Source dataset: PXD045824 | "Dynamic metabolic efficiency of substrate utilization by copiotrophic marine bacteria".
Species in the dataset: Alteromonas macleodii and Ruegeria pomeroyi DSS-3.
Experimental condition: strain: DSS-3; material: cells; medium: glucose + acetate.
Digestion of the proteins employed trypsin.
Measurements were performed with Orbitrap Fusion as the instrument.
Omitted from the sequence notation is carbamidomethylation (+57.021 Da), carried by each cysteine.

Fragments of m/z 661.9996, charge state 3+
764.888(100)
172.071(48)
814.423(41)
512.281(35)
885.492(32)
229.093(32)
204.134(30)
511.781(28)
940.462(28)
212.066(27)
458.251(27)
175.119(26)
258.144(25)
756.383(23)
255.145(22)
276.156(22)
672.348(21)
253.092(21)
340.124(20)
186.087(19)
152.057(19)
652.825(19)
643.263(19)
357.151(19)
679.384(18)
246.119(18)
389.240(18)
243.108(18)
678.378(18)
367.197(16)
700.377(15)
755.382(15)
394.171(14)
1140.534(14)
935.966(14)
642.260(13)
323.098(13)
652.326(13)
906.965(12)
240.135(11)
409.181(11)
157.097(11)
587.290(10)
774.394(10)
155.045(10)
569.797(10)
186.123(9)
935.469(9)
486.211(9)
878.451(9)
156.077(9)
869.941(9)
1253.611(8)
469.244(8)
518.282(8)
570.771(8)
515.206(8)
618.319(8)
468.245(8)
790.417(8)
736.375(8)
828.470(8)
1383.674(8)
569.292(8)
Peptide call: NGGQVGQGQRLDQQELEK, probability 99%
Chemical formula: C80H134N28O31
Matched intensity: 46%
Bonds covered: 11 of 17
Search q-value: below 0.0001
Protein match: Oxidoreductase, FAD-binding protein (SPOA0209, Q5LL20)
Measured neutral mass: 1982.977 Da
Order taken from the database: G8-D12, E17-K18
Annotated peaks:
| m/z | ion |
|---|---|
| 276.156 | y2+ |
| 389.240 | y3+ |
| 518.282 | y4+ |
| 774.394 | y6+ |
| 672.348 | y11++ |
| 736.375 | y12++ |
| 764.888 | y13++ |
| 814.423 | y14++ |
| 878.451 | y15++ |
| 906.965 | y16++ |
| 935.469 | y17++ |
| 172.071 | b2+ |
| 229.093 | b3+ |
| 357.151 | b4+ |
| 258.144 | y2-H2O+ |
| 756.383 | y6-H2O+ |
| 869.941 | y15-NH3++ |
| 155.045 | b2-NH3+ |
| 212.066 | b3-NH3+ |
| 340.124 | b4-NH3+ |
| 157.097 | VG internal |
| 186.087 | GQ internal |
| 243.108 | GGQ internal |
| 935.966 | y17++ iso1 |